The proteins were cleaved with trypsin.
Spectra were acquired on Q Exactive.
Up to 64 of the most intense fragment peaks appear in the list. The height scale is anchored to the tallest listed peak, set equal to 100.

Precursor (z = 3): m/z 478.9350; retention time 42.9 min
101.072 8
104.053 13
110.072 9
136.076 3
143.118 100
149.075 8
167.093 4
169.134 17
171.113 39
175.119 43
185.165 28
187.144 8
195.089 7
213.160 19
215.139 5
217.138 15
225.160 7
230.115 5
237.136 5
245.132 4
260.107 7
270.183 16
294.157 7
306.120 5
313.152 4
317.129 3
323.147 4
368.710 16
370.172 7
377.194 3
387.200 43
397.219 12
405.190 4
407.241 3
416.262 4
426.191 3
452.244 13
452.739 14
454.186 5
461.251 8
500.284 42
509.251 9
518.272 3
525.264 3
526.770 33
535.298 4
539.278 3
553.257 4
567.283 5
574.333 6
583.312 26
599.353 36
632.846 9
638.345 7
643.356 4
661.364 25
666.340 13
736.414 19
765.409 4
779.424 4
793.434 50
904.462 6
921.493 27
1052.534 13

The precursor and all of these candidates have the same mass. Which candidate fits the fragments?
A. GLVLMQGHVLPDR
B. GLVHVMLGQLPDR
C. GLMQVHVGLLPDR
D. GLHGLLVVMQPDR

Answer: A (GLVLMQGHVLPDR).

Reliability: very high, 99%
Peak identities: 143.118: a2 | 793.434: y7 | 387.200: y3 | 175.119: y1 | 500.284: y4 | 171.113: b2 | 599.353: y5 | 526.770: y9++ | 185.165: internal-LV-CO | 921.493: y8 | 583.312: y10++ | 213.160: internal-LV | 736.414: y6 | 270.183: b3 | 368.710: y6++ | 217.138: internal-LM-CO | 452.739: y8-NH3++ | 104.053: imm(M) | 1052.534: y9 | 452.244: y8-H2O++ | 397.219: y7++ | 110.072: imm(H) | 632.846: y11++ | 461.251: y8++ | 101.072: imm(Q) | 370.172: y3-NH3 | 294.157: internal-GHV | 195.089: internal-GH | 260.107: internal-MQ | 904.462: y8-NH3 | 454.186: internal-MQGH | 237.136: internal-HV | 167.093: internal-GH-CO | 323.147: internal-QGH | 245.132: internal-LM | 317.129: internal-MQG | 407.241: internal-GHVL